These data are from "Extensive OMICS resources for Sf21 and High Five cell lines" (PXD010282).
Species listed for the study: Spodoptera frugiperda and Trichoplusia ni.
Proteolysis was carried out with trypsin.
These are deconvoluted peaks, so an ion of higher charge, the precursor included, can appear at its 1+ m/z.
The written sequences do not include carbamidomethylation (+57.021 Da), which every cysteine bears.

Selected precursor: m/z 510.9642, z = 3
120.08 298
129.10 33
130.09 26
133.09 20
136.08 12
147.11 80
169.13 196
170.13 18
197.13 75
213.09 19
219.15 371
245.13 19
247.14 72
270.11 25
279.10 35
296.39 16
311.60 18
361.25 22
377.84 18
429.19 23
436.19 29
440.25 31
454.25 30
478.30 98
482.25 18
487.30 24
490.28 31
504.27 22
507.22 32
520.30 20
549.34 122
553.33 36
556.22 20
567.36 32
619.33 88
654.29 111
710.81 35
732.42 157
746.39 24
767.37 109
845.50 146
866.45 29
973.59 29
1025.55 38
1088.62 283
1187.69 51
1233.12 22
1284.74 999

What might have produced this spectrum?
VFPVDKLLEETIK [very high, 99%]

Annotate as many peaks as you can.
147.11: y1
361.25: y3
490.28: y4
619.33: y5
732.42: y6
845.50: y7
973.59: y8
487.30: y8++
1088.62: y9
1187.69: y10
1284.74: y11
247.14: b2
129.10: y1-H2O
130.09: y1-NH3
219.15: a2
169.13: int. PV-CO
197.13: int. PV
440.25: int. PVDK
553.33: int. PVDKL
120.08: imm. F

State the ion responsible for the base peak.
The peak at m/z 1284.74 is assigned to y11, which represents the last 11 residues (PVDKLLEETIK), charge 1+.